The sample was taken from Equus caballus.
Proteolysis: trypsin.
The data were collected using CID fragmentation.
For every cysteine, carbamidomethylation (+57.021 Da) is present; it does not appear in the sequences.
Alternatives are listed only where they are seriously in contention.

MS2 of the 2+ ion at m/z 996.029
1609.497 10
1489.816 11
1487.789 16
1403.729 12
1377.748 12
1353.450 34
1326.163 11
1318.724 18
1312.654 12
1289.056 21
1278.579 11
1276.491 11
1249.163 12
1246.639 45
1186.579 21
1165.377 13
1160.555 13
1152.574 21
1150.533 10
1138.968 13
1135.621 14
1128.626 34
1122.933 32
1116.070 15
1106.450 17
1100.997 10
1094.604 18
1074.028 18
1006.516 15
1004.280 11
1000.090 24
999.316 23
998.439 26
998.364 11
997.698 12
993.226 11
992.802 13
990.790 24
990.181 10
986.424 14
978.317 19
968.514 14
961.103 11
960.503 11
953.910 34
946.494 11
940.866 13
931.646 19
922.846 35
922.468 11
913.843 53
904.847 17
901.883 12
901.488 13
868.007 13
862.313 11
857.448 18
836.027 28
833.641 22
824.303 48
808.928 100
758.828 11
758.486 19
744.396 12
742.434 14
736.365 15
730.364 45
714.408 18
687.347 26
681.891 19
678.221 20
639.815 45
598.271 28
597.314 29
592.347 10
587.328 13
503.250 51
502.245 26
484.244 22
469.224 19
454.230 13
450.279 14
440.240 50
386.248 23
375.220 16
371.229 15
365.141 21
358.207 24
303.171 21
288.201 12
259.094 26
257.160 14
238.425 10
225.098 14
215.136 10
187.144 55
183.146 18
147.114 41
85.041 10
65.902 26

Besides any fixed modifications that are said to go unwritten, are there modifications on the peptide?
Negative.

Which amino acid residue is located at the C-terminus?
Lysine, symbol K.

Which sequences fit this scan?
- TIASEIIEKYEPIEEVK (95%)

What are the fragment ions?
- y1+, 147.114
- a2+, 187.144
- b2+, 215.136
- int(IEK), 371.229
- y3+, 375.220
- int(EPIE), 469.224
- b5-H2O+, 484.244
- b5+, 502.245
- int(YEPI), 503.250
- b6-H2O+, 597.314
- y6+, 714.408
- b13++, 744.396
- b14++, 808.928
- b8+, 857.448
- b9-NH3+, 968.514
- y8+, 1006.516
- y10-NH3+, 1246.639
- b13+, 1487.789
- y12+, 1489.816

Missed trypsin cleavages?
The number of missed sites is 1: after K9.

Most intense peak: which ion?
The m/z 808.928 peak is b14++, meaning the first 14 residues (TIASEIIEKYEPIE), charge 2+.

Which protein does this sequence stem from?
Phosphoinositide phospholipase C (PLCZ1, A0A0B4KE72), residues 108 to 124; it is shared, with other genes numbering 2.

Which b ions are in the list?
b2, b5, b8, b13 and b14.